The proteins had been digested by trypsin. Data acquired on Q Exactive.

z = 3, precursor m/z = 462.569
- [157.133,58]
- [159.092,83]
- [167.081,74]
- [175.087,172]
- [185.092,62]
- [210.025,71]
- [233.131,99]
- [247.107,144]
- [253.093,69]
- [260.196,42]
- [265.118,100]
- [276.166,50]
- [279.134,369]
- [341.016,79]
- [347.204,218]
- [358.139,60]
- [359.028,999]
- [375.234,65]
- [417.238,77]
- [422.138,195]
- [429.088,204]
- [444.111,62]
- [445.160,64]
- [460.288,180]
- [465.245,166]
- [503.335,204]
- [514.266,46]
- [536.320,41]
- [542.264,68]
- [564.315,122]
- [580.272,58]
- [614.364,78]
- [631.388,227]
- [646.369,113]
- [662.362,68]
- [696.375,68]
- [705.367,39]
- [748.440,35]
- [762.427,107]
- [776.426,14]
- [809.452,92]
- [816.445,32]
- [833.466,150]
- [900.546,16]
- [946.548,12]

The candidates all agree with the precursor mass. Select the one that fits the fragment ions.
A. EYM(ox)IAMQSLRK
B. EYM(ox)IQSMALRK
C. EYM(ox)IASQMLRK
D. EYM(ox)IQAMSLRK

A

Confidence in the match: very strong, 99%
Explained peaks:
mz,ion
503.335,y4+
631.388,y5+
762.427,y6+
833.466,y7+
417.238,y7++
946.548,y8+
614.364,y5-NH3+
816.445,y7-NH3+
422.138,b3-H2O+
265.118,a2+